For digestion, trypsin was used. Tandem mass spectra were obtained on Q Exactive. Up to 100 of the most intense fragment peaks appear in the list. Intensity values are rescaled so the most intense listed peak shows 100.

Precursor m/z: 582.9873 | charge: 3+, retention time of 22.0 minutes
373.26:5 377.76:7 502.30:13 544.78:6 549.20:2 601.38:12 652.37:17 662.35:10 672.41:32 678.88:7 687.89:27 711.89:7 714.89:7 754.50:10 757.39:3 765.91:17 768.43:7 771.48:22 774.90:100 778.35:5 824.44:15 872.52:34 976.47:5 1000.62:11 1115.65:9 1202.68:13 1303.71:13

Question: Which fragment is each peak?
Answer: 373.26 = y3 +VVR, 502.30 = y4 +E, 672.41 = y6 +AV, 771.48 = y7 +V, 872.52 = y8 +T, 1000.62 = y9 +K, 1115.65 = y10 +D, 1202.68 = y11 +S, 1303.71 = y12 +T, 652.37 = y12++, 687.89 = y13++ +A, 774.90 = y14++ +C(pam), 824.44 = y15++ +V, 976.47 = b9, 678.88 = y13-H2O++, 765.91 = y14-H2O++

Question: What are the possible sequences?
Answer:
1) VVC(pam)ATSDKTVAVEVVR (0.90)

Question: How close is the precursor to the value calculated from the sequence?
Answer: From the calculated m/z, 582.9855, an error of +3.1 ppm follows.

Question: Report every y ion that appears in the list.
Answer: y3, y4, y6, y7, y8, y9, y10, y11, y12, y13, y14 and y15.